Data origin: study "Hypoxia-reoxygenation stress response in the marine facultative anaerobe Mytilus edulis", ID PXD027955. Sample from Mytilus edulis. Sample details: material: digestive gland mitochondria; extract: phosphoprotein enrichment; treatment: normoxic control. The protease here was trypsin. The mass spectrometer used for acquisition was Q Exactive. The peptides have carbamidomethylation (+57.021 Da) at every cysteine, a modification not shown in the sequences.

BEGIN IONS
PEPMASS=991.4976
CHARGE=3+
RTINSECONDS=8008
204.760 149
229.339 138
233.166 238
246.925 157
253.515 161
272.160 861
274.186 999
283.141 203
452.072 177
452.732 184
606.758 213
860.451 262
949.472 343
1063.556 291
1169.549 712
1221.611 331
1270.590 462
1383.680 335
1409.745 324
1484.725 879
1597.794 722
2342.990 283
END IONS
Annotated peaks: 274.186 is y2 +VR | 860.451 is y7 | 1169.549 is y10 +GHD | 1270.590 is y11 +T | 1383.680 is y12 +L | 1484.725 is y13 +T | 1597.794 is y14 +I | 272.160 is b3 +SAI
Ranked matches:
1) SAILFDAETGEQIITLTGHDQELTDVR | 0.90
Modified residues: none
Chemical formula: C128H206N34O47
Intensity explained: 62%
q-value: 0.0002